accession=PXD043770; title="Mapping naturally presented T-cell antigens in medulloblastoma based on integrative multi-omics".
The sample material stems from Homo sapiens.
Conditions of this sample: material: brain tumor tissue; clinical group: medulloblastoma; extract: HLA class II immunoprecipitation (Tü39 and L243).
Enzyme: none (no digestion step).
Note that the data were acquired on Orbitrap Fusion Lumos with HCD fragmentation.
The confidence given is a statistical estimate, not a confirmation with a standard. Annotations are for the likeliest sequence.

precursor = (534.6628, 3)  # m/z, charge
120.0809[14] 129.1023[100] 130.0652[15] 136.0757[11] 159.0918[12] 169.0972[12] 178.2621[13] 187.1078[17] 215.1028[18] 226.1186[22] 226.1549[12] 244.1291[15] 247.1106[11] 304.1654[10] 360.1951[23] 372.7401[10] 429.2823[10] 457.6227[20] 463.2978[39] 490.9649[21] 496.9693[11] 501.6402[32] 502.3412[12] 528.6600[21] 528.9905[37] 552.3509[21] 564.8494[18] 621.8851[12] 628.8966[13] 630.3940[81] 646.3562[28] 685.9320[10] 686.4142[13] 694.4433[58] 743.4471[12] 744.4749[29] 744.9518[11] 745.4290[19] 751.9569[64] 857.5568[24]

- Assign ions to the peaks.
  120.0809 is Imm-F; 187.1078 is a2; 215.1028 is b2; 244.1291 is int DK; 304.1654 is int GVF; 372.7401 is y6 2+; 429.2823 is y7 2+; 463.2978 is y12 3+; 501.6402 is y13 3+; 528.6600 is p-H2O 3+; 528.9905 is p-NH3 3+; 552.3509 is y9 2+; 621.8851 is y11-NH3 2+; 630.3940 is y11 2+; 646.3562 is b6; 685.9320 is y12-NH3 2+; 694.4433 is y12 2+; 743.4471 is y13-NH3 2+; 744.4749 is y6; 745.4290 is b7; 751.9569 is y13 2+; 857.5568 is y7

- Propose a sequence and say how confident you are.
  * VDKGVFVLNKKNKL (99%)